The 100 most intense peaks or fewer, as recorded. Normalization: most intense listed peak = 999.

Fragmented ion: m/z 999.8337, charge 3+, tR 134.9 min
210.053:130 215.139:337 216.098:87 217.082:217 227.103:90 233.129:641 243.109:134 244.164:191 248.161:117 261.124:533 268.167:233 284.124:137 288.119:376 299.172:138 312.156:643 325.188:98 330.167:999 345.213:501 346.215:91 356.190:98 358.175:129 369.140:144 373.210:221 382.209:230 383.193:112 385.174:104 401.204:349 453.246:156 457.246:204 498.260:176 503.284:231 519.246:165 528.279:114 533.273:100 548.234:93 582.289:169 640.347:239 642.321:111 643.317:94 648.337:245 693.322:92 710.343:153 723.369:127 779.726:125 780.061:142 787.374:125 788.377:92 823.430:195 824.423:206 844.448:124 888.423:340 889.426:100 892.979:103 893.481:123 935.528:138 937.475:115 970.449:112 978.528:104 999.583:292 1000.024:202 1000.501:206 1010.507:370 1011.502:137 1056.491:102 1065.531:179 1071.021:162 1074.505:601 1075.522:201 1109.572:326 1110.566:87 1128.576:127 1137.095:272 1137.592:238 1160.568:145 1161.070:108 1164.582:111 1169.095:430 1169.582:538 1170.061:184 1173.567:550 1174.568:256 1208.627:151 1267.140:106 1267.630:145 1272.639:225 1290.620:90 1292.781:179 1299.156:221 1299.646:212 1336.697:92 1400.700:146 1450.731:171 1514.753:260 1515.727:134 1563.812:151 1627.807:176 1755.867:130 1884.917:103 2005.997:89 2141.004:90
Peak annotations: 248.161 y2 +TK, 345.213 y3 +P, 503.284 y5 +GT, 640.347 y6 +H, 787.374 y7 +M[Oxidation], 888.423 y8 +T, 1074.505 y9 +W, 1173.567 y10 +V, 1272.639 y11 +V, 1400.700 y12 +Q, 1514.753 y13 +N, 1627.807 y14 +L, 1755.867 y15 +Q, 1884.917 y16 +E, 2141.004 y19 +ANA, 1071.021 y19 2+, 1169.095 y21 2+ +PV, 1299.156 y23 2+ +PY, 215.139 b2 +IT, 330.167 b3 +D, 401.204 b4 +A, 498.260 b5 +P, 824.423 y8-CH4SO, 1010.507 y9-CH4SO, 1056.491 y9-H2O, 1109.572 y10-CH4SO, 1336.697 y12-CH4SO, 2005.997 y18-CH4SO, 1137.095 y21-CH4SO 2+, 1160.568 y21-NH3 2+, 1267.140 y23-CH4SO 2+, 1290.620 y23-NH3 2+, 312.156 b3-H2O, 383.193 b4-H2O, 643.317 b6-H2O, 373.210 a4, 217.082 internal-TD, 233.129 internal-PY-CO, 243.109 internal-NQ, 261.124 internal-PY, 268.167 internal-PVA, 284.124 internal-DAP, 288.119 internal-TDA, 356.190 internal-QLN, 358.175 internal-PYP, 382.209 internal-PVAN, 385.174 internal-TDAP, 453.246 internal-PVANA, 457.246 internal-PYPV, 528.279 internal-PYPVA, 582.289 internal-PVANAE, 642.321 internal-PYPVAN, 346.215 y3 13C, 788.377 y7 13C, 889.426 y8 13C, 1011.502 y9-CH4SO 13C, 1110.566 y10-CH4SO 13C, 1137.592 y21-CH4SO 2+ 13C, 1161.070 y21-NH3 2+ 13C, 1174.568 y10 13C, 1299.646 y23 2+ 13C
Likeliest peptide: ITDAPYPVANAEQLNQVVWTM[Oxidation]HGTPTK (0.99)
Elemental formula: C133H205N35O42S
Error: +3.0 ppm
Share of listed intensity explained: 70%
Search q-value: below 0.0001
Measured neutral mass: 2996.479 Da
Order not fixed by the main ion series: I1-T2, P7-V8, A9-A11, G23-T24, T26-K27

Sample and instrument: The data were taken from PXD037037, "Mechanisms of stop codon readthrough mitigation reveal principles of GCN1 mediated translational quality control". Species in the dataset: Caenorhabditis elegans and Homo sapiens. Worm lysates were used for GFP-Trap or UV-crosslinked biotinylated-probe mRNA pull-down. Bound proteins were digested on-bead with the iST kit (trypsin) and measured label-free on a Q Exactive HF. For digestion, trypsin was used. Instrument = Q Exactive HF; fragmentation = HCD.